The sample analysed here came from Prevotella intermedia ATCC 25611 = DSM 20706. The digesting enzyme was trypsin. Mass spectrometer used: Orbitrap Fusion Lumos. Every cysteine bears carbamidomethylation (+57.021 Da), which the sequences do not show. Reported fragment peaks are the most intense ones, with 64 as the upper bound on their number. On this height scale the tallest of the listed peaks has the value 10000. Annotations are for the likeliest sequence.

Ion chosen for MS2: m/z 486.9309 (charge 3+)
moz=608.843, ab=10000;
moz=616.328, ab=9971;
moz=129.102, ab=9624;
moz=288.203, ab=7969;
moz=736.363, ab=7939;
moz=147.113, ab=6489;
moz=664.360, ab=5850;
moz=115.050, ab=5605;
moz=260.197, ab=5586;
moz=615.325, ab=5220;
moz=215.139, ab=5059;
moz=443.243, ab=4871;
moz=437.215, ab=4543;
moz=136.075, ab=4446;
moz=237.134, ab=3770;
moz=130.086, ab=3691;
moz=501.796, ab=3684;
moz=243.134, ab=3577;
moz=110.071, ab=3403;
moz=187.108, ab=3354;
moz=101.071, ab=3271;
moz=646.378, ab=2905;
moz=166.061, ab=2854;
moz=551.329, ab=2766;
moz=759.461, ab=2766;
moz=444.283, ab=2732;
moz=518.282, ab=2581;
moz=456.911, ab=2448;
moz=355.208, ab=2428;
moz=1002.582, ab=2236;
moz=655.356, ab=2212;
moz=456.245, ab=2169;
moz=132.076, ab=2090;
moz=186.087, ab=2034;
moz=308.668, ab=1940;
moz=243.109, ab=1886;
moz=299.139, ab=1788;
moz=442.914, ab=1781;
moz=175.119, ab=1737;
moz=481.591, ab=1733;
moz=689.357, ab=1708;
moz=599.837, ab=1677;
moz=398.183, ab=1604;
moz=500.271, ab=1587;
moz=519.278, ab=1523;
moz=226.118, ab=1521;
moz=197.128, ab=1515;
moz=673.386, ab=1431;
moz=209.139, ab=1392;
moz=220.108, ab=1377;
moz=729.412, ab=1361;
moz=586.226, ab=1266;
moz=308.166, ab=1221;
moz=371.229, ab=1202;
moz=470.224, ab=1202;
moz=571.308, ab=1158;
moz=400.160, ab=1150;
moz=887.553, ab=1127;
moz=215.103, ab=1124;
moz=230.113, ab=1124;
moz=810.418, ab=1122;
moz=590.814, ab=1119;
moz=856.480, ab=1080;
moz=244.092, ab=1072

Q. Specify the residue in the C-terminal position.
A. The residue is lysine (K).

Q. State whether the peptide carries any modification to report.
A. Nope.

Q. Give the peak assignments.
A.
immonium Q	101.07
b2	115.05
y1-H2O	129.10
y1-NH3	130.09
y1	147.11
b3	243.11
y2	260.20
y3-H2O	371.23
y7 2+	444.28
y4-H2O	500.27
y8 2+	501.80
y4	518.28
y9 2+	551.33
y10-H2O 2+	599.84
y10 2+	608.84
y5	646.38
y11-NH3 2+	664.36
y6	759.46
y7	887.55
y8	1002.58

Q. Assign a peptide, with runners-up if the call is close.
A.
1. GGQDVDKLKEELK | confident, 99%

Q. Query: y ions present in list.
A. y1, y2, y4, y5, y6, y7, y8, y9 and y10.

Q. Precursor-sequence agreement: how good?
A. The calculated m/z comes out at 486.9315, for an error of -1.2 ppm.

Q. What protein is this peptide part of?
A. Small ribosomal subunit protein uS3 (rpsC, A0A1P8JJP2), residues 79 to 91; number of other genes with the same peptide: 1.